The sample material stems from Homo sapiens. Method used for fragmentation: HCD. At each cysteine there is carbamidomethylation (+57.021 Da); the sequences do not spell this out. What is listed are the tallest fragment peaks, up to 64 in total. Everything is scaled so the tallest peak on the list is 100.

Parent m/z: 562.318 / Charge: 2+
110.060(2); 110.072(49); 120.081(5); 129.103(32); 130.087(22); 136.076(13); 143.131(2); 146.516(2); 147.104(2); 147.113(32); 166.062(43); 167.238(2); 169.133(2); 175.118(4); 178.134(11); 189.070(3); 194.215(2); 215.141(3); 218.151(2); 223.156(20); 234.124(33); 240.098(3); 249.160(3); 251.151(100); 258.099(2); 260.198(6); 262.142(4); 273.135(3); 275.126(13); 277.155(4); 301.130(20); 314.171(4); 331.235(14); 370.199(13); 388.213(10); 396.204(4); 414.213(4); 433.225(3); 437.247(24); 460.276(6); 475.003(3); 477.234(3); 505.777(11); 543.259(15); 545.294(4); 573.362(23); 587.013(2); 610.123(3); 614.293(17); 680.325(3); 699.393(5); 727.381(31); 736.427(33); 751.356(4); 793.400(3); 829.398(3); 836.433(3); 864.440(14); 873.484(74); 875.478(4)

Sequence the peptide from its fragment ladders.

Taking the precursor at m/z 562.318 with its charge of 2+, we get a neutral mass of 1122.621 Da.

The y series is read from the C-terminus and starts from water plus a proton (19.018):
y1 147.113: +128.095 = K
y2 260.198: +113.085 = L/I
y3 331.235: +71.037 = A
y4 460.276: +129.041 = E
y5 573.362: +113.086 = L/I
y6 736.427: +163.065 = Y
y7 873.484: +137.057 = H
Subtract the last y ion from the whole peptide (MH+): 250.14 = perhaps H + L/I (order unknown)

b-ion ladder, read starting at the N-terminus, from a single proton (1.007):
b2 251.151: +250.144 = perhaps H + L/I (order unknown)
b3 388.213: +137.062 = H
b ion 793.400: +405.187 = a gap, left open
b ion 864.440: +71.040 = A
Step from the final b ion to the whole peptide (MH+ - H2O): 241.18 = perhaps K + L/I (order unknown)

Partial sequence: <250.144>HYLEALK. Any L could be I.

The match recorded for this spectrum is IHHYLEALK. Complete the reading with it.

250.144 = IH (calculated 250.143)
Calculated mass 1122.619 Da; observed 1122.621 Da.

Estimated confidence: 99%
Labelled peaks: 110.072 [immonium H]; 129.103 [y1-H2O]; 130.087 [y1-NH3]; 136.076 [immonium Y]; 147.113 [y1]; 223.156 [a2]; 249.160 [YL-CO internal]; 251.151 [b2]; 260.198 [y2]; 273.135 [HY-CO internal]; 275.126 [HH internal]; 277.155 [YL internal]; 301.130 [HY internal]; 314.171 [LEA internal]; 331.235 [y3]; 370.199 [b3-H2O]; 388.213 [b3]; 414.213 [HYL internal]; 437.247 [y7++]; 460.276 [y4]; 477.234 [YLEA internal]; 505.777 [y8++]; 543.259 [HYLE internal]; 573.362 [y5]; 736.427 [y6]; 793.400 [b6]; 864.440 [b7]; 873.484 [y7]